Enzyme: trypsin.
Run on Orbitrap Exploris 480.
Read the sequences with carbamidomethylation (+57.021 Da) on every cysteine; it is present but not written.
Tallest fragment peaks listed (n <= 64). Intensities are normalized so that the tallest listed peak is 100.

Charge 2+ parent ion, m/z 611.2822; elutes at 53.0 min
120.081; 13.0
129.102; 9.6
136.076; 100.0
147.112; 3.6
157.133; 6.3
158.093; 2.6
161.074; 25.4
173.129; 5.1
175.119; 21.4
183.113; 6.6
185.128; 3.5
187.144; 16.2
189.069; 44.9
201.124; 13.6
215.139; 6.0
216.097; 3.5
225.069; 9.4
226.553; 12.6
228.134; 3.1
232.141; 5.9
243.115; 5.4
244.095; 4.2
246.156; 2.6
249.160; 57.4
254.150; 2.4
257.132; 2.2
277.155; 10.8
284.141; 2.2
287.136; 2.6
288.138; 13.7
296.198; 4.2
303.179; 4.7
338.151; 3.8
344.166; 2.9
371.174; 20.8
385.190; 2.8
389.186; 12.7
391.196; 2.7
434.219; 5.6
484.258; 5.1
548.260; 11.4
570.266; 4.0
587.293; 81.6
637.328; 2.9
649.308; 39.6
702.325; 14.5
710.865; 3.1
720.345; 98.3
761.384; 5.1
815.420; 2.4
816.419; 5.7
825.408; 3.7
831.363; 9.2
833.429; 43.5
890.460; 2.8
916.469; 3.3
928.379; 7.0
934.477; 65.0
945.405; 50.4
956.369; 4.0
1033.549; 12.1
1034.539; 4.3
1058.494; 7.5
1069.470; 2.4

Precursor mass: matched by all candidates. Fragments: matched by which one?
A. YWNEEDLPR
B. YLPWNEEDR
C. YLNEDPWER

The answer is C.

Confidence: high
Matched peaks: y1 = 175.119, y4 = 587.293, y5 = 702.325, y6 = 831.363, y7 = 945.405, y8 = 1058.494, b2 = 277.155, b3 = 391.196, y1-17 = 158.093, y2-17 = 287.136, y4-17 = 570.266, y7-17 = 928.379, a2 = 249.160, imm Y = 136.076
Probably mixed in: GMVTIATNMAGR (2+), giving b2 = 189.069, y2 = 232.141, b3 = 288.138, y3 = 303.179, b4 = 389.186, y4 = 434.219, y5 = 548.260, y6 = 649.308, y7 = 720.345, y8 = 833.429, y9 = 934.477, y10 = 1033.549